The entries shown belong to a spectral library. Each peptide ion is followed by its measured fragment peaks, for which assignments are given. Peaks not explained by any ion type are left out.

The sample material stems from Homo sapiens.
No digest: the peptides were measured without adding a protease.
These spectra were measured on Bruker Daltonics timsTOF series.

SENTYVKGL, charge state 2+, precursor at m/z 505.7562
317.213   19 "y3"
364.182   13 "TYV internal"
416.279   100 "y4"
432.172   38 "b4"
579.345   27 "y5"
680.400   43 "y6"
776.423   63 "y7-H2O"
794.428   49 "y7"
804.418   14 "b7-H2O"
822.413   15 "b7"
862.425   15 "b8-NH3"
879.439   14 "b8"
906.475   13 "y8-NH3"
Confidence: 99%